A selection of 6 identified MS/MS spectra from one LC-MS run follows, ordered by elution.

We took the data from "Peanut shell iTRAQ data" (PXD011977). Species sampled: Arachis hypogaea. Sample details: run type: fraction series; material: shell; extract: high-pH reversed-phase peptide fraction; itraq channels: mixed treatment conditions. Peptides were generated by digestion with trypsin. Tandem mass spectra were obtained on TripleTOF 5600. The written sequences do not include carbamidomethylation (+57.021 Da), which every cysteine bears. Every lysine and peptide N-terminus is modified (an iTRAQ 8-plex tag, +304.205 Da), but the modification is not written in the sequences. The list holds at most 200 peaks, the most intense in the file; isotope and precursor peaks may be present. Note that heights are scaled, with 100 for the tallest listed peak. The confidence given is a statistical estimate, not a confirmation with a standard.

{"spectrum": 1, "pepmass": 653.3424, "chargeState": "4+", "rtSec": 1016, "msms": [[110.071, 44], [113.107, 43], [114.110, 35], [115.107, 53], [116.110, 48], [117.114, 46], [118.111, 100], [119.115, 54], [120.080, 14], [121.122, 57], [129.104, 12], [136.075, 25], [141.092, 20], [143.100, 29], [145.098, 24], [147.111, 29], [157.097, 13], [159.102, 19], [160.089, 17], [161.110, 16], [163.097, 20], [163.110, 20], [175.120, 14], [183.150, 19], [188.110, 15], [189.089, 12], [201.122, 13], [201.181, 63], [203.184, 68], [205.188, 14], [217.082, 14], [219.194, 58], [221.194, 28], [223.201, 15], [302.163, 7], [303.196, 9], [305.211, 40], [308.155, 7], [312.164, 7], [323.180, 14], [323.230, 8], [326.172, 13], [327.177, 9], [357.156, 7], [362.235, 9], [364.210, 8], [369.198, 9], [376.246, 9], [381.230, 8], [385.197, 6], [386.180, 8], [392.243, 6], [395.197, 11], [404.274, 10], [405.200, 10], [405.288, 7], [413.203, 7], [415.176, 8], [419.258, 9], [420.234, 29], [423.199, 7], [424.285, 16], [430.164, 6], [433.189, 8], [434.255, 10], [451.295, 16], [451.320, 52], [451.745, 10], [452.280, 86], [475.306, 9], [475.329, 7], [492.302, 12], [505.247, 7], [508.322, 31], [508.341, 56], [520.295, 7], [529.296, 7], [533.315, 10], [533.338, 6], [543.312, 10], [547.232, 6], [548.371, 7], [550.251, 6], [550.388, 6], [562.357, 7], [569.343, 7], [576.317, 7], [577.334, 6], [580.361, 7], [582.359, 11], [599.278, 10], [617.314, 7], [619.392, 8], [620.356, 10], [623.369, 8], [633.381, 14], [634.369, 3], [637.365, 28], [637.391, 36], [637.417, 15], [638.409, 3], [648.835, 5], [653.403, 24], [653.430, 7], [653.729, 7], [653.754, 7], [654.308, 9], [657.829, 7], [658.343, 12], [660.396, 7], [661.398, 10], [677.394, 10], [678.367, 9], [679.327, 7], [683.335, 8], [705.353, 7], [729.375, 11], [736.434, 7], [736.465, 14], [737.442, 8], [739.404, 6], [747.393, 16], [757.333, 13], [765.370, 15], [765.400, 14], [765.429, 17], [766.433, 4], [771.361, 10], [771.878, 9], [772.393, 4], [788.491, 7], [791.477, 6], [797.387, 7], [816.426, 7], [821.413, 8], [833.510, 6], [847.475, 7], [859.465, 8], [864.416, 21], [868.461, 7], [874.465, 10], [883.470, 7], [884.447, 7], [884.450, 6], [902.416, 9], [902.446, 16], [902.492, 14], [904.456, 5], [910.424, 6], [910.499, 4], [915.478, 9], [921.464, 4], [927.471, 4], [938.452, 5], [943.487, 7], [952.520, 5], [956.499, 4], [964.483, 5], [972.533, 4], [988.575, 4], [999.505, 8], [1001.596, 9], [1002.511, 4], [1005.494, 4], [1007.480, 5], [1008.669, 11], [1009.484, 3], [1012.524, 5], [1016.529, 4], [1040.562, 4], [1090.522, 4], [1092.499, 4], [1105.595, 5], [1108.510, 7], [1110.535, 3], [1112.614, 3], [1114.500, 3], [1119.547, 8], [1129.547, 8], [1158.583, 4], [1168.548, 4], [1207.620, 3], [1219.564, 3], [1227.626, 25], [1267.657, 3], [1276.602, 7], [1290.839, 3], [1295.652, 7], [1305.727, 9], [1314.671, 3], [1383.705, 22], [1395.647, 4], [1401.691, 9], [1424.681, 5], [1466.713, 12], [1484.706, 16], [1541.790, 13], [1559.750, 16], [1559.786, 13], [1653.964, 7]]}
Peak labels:
  451.320 y1 +K
  508.341 y2 +G
  637.391 y3 +E
  736.465 y4 +V
  952.520 y6 +SE
  1383.705 y11
  452.280 b1 +F
  678.367 b3 +PE
  765.400 b4 +S
  451.745 b5^2 +H
  999.505 b6 +P
  1112.614 b7 +L
  1227.626 b8 +D
  1314.671 b9 +S
  657.829 b9^2
  1401.691 b10 +S
  1559.750 b12 +TG
  620.356 y3-17
  847.475 y5-18
  747.393 b4-18
  884.450 b5-18
  1484.706 b11-18
  864.416 b14-18^2
  424.285 a1
  648.835 p-18^4
  326.172 internal-PLD
  413.203 internal-PLDS
  110.071 immonium H
  305.211 intact tag
  113.107 reporter
  114.110 reporter
  115.107 reporter
  116.110 reporter
  117.114 reporter
  118.111 reporter
  119.115 reporter
  121.122 reporter
Candidate peptides:
  FPESHPLDSSTGVSEVEGK, probability 99%
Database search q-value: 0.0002
Organism: Arachis hypogaea

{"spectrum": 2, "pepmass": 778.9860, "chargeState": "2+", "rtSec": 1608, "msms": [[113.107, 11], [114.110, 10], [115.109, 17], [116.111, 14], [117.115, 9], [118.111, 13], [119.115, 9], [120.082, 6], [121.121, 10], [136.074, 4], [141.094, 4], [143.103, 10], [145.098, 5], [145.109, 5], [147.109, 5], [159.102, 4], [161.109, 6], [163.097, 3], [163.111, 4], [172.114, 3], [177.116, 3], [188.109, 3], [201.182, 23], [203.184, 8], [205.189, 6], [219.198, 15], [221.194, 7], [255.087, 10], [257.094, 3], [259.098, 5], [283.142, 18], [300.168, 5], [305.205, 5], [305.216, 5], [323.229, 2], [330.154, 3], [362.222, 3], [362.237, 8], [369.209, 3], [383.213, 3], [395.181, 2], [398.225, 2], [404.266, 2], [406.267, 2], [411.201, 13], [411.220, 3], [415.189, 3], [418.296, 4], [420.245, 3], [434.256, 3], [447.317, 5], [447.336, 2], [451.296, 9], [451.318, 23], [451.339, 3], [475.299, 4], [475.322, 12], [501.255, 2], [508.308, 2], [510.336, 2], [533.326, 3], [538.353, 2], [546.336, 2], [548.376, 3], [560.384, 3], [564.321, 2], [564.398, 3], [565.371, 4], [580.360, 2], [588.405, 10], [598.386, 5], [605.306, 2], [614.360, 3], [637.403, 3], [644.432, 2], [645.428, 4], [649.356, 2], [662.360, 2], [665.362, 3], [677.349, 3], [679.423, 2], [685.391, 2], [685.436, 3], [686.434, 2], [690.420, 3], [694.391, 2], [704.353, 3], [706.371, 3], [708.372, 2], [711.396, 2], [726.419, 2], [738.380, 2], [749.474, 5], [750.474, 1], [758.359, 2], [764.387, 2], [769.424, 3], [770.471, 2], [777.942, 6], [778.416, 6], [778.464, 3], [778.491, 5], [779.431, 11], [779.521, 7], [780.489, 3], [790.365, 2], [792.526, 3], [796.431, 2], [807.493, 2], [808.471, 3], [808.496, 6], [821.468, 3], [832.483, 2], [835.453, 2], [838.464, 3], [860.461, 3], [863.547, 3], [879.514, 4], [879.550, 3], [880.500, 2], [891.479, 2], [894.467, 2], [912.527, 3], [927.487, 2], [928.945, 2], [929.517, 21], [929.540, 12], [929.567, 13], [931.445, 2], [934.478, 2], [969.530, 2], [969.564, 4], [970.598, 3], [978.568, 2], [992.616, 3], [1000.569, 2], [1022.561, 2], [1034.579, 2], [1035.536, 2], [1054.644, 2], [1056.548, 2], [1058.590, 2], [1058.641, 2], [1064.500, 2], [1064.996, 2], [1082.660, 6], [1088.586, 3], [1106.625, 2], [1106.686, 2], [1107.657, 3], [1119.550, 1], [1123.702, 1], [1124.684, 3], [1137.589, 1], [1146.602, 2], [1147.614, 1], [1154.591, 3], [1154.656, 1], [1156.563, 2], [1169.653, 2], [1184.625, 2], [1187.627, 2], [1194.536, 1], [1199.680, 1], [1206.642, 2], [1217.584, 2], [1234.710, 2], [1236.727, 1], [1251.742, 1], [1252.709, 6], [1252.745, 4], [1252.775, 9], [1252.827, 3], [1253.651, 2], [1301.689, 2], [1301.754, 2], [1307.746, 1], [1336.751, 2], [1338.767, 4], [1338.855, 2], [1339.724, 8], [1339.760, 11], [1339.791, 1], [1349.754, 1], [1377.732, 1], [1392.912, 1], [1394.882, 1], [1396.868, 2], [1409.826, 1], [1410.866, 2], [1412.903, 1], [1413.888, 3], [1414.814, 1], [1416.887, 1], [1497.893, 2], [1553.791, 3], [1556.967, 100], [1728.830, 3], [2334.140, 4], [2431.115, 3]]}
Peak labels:
  451.318 y1 +K
  565.371 y2 +N
  749.474 y4 +AL
  969.564 y6 +GY
  1082.660 y7 +I
  598.386 y8^2 +I
  362.237 b1 +G
  475.322 b2 +I
  588.405 b3 +I
  645.428 b4 +G
  808.496 b5 +Y
  879.514 b6 +A
  992.616 b7 +L
  533.326 y7-17^2
  447.317 a2
  770.471 p-17^2
  1556.967 p
  136.074 immonium Y
  305.216 intact tag
  113.107 reporter
  114.110 reporter
  115.109 reporter
  116.111 reporter
  117.115 reporter
  118.111 reporter
  119.115 reporter
  121.121 reporter
  750.474 y4 isotope
Candidate peptides:
  GIIGYALNK, probability 99%
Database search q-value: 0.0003

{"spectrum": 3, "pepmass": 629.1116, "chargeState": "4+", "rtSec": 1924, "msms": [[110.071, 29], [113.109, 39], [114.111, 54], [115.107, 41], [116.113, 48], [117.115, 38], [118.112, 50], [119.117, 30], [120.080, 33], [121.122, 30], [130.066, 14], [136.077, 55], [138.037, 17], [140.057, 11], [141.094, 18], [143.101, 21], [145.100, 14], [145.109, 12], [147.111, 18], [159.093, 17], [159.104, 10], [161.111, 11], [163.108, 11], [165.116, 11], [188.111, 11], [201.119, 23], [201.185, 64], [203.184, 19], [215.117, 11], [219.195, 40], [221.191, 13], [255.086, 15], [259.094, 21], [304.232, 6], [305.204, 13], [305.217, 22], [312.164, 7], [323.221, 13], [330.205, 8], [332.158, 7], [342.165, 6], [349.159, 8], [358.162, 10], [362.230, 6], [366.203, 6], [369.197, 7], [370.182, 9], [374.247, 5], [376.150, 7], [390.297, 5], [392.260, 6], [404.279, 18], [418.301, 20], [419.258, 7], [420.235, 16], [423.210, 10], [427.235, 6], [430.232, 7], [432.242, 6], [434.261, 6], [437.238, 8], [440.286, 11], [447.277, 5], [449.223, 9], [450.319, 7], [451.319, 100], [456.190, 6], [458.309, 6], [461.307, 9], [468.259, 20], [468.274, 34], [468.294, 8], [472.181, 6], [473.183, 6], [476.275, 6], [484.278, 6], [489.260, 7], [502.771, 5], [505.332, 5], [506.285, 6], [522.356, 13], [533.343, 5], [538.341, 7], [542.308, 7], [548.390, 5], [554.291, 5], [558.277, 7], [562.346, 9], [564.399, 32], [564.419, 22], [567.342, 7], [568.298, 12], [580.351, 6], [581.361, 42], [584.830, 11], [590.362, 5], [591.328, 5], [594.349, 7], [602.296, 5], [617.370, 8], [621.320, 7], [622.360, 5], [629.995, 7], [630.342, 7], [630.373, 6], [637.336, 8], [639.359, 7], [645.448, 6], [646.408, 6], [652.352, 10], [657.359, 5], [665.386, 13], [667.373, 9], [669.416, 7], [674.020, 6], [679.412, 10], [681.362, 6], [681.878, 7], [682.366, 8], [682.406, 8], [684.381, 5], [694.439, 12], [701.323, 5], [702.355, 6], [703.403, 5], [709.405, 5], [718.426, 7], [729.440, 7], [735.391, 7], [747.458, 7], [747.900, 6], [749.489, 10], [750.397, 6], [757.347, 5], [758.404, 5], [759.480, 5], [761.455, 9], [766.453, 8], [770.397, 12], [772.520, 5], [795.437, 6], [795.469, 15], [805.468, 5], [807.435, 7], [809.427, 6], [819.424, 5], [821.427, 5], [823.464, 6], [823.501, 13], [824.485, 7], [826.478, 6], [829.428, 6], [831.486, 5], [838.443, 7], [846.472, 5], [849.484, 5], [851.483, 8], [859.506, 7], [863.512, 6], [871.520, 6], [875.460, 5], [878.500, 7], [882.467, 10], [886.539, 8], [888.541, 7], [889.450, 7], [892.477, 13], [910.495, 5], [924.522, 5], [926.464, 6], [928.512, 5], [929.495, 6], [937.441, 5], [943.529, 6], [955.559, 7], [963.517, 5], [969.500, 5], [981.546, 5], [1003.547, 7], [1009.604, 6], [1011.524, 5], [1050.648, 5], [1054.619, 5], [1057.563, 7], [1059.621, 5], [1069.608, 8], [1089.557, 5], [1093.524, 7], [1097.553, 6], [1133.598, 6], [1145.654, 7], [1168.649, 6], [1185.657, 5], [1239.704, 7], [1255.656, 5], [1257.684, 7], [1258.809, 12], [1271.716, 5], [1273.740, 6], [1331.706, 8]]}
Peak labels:
  451.319 y1 +K
  522.356 y2 +A
  749.489 y4 +NL
  886.539 y5 +H
  1145.654 y8 +TGT
  665.386 y10^2 +AL
  795.437 y12^2 +PY
  910.495 y14^2 +ET
  468.274 b1 +Y
  581.361 b2 +L
  694.439 b3 +L
  823.501 b4 +E
  924.522 b5 +T
  505.332 y2-17
  805.468 b4-18
  440.286 a1
  332.158 internal-PYA
  110.071 immonium H
  136.077 immonium Y
  113.109 reporter
  114.111 reporter
  115.107 reporter
  116.113 reporter
  117.115 reporter
  118.112 reporter
  119.117 reporter
  121.122 reporter
Candidate peptides:
  YLLETPYALTGTHNLAK, probability 99%
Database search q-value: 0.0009
Organism: Arachis hypogaea

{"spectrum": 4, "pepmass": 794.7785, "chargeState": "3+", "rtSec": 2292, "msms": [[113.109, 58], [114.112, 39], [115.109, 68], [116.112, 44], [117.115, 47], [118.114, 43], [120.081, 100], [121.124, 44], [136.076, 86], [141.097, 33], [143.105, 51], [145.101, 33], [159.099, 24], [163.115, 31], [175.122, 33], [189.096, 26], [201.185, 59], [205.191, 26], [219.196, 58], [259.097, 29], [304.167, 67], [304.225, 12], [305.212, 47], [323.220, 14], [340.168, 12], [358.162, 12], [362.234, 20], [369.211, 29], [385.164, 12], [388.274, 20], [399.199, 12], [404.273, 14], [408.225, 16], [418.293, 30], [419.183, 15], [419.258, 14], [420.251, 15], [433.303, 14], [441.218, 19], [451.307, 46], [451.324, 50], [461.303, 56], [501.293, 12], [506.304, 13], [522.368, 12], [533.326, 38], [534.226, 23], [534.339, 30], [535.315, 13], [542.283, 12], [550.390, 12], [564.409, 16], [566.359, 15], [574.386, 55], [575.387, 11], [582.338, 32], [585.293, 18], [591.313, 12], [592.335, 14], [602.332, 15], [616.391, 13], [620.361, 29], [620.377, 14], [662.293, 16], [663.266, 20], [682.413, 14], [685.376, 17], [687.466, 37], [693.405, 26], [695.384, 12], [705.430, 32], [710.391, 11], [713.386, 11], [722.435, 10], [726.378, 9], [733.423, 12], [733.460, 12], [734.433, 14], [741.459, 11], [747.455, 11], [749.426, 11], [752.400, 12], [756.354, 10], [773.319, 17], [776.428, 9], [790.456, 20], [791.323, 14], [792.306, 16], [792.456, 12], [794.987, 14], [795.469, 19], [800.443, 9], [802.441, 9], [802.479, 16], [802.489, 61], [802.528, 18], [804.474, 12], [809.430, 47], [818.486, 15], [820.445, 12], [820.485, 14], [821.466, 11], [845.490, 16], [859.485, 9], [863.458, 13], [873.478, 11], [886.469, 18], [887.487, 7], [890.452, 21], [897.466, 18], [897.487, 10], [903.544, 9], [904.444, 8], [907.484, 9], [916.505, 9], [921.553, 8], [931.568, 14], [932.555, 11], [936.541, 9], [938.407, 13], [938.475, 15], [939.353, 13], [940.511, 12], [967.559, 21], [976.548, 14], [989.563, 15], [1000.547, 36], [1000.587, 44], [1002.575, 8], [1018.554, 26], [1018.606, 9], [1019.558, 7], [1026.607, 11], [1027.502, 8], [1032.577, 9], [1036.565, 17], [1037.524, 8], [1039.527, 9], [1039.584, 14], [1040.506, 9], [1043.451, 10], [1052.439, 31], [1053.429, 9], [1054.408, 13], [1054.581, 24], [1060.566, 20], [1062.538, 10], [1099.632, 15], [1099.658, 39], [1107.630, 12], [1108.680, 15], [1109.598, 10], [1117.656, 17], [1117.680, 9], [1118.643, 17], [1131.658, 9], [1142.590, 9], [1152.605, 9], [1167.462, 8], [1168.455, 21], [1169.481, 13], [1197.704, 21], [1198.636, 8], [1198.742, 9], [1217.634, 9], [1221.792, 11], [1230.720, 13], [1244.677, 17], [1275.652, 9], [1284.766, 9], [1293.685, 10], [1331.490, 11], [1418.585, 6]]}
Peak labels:
  451.324 y1 +K
  695.384 y3 +ED
  752.400 y4 +G
  809.430 y5 +G
  938.475 y6 +E
  1039.527 y7 +T
  1152.605 y8 +L
  362.234 b1 +G
  461.303 b2 +V
  574.386 b3 +I
  687.466 b4 +L
  802.489 b5 +D
  1018.554 b7 +ES
  1117.656 b8 +V
  1230.720 b9 +L
  1000.547 b7-18
  1099.632 b8-18
  433.303 a2
  305.212 intact tag
  113.109 reporter
  114.112 reporter
  115.109 reporter
  116.112 reporter
  117.115 reporter
  118.114 reporter
  575.387 b3 isotope
  1019.558 b7 isotope
Candidate peptides:
  GVILDESVLLTEGGEDK, probability 99%
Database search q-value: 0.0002

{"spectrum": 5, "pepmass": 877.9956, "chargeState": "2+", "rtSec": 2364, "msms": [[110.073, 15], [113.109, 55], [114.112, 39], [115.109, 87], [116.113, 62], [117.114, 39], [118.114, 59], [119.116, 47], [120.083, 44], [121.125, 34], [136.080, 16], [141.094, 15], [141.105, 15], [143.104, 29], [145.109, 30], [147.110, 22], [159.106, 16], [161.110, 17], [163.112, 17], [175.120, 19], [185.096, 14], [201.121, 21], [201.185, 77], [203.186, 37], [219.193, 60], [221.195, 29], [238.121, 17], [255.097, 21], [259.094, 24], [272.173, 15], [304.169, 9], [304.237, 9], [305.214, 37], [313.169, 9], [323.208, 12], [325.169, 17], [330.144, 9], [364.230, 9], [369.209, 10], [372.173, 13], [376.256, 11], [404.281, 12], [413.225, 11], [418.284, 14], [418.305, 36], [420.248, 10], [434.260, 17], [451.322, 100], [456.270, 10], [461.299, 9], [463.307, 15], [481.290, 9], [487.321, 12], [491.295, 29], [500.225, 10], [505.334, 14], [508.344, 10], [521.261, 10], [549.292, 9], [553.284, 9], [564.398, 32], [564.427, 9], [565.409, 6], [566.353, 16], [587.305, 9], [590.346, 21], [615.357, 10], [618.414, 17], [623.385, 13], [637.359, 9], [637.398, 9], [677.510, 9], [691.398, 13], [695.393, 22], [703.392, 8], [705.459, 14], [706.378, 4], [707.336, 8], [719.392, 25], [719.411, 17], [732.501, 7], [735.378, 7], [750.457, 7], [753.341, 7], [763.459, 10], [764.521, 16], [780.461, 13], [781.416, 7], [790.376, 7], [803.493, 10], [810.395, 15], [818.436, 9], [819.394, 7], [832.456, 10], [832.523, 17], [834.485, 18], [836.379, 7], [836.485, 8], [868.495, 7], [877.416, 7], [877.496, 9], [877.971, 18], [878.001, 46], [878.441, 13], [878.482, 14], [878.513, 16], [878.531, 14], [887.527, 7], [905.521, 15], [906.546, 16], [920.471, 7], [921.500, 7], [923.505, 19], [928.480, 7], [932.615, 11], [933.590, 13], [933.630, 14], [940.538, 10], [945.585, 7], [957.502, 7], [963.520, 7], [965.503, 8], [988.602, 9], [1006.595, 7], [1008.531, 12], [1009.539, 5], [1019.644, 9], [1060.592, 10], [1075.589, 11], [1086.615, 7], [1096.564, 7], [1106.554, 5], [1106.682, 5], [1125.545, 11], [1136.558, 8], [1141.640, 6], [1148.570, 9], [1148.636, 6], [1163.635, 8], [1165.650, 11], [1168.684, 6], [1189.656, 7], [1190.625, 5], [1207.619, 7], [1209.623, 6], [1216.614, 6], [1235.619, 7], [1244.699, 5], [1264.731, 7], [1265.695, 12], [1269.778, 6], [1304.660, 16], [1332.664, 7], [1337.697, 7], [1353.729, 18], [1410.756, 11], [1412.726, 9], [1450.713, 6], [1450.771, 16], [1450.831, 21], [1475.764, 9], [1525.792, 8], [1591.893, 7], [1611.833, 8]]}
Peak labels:
  451.322 y1 +K
  566.353 y2 +D
  695.393 y3 +E
  923.505 y5 +LD
  1165.650 y7 +EI
  491.295 b1 +W
  719.411 b3 +VE
  945.585 b5 +IL
  1060.592 b6 +D
  1189.656 b7 +E
  1304.660 b8 +D
  463.307 a1
  878.001 p^2
  305.214 intact tag
  113.109 reporter
  114.112 reporter
  115.109 reporter
  116.113 reporter
  117.114 reporter
  118.114 reporter
  119.116 reporter
Candidate peptides:
  WVEILDEDK, probability 90%
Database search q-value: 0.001
Probably mixed in: ISLSEATSNFGQASPASILK/3 at m/z 877.15, with b2 505.334, b3 618.414, y4 764.521, y6 932.615, y7 1019.644

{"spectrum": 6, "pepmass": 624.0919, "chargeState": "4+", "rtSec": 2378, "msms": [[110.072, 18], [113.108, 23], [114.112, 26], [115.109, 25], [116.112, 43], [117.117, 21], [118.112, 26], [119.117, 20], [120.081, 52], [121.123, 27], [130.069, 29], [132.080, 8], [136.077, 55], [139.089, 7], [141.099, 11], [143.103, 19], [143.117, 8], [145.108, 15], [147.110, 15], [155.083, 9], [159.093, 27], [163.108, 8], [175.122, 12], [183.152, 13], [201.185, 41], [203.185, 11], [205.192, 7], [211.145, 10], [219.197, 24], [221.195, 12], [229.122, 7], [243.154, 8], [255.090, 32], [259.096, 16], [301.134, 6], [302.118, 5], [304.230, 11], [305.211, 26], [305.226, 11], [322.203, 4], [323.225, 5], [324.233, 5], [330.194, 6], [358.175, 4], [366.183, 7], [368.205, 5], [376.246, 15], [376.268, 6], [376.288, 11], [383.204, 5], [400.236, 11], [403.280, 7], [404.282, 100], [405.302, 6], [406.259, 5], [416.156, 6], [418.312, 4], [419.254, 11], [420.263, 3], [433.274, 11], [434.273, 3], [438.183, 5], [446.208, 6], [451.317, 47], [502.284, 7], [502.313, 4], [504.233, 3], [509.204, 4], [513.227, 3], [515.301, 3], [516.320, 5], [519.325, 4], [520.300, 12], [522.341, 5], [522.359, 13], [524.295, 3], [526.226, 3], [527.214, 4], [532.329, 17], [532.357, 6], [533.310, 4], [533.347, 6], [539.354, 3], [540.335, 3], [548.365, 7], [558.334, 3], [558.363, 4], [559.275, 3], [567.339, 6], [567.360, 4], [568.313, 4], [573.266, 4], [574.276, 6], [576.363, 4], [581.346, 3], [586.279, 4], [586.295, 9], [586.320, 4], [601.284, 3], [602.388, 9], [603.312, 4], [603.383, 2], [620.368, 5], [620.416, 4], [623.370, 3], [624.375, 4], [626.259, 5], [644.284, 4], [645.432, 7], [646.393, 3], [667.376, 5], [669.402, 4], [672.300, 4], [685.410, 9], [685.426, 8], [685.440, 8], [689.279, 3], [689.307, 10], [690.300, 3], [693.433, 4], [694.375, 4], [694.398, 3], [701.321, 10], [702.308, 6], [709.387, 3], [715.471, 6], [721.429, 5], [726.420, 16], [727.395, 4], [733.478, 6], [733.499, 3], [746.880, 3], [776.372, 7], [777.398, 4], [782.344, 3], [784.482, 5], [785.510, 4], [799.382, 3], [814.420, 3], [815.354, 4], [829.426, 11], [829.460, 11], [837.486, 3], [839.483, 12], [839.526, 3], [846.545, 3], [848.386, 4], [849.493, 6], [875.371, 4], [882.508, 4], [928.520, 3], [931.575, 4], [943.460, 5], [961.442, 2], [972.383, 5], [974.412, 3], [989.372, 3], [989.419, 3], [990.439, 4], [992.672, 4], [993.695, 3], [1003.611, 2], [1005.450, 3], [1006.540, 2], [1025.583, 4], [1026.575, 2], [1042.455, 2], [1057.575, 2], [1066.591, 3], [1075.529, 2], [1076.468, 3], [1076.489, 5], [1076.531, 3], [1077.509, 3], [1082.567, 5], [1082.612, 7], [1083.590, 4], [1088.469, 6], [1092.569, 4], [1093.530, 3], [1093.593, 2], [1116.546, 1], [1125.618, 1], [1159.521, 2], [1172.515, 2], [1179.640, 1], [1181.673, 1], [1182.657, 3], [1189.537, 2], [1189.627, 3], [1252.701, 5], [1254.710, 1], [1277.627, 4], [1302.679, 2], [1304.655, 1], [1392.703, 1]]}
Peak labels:
  451.317 y1 +K
  522.359 y2 +A
  685.426 y3 +Y
  784.482 y4 +V
  931.575 y5 +F
  404.282 b1 +V
  558.363 b3 +PG
  721.429 b4 +Y
  849.493 b5 +Q
  1092.569 b7 +QD
  1392.703 b9 +WN
  814.420 y11-17^2
  1075.529 b7-17
  376.288 a1
  693.433 a4
  416.156 internal-DWN
  446.208 internal-PGYQ
  136.077 immonium Y
  159.093 immonium W
  113.108 reporter
  114.112 reporter
  115.109 reporter
  116.112 reporter
  117.117 reporter
  118.112 reporter
  119.117 reporter
  121.123 reporter
Candidate peptides:
  VPGYQQDWNVAFVYAK, probability 90%
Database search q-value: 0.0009
Organism: Arachis hypogaea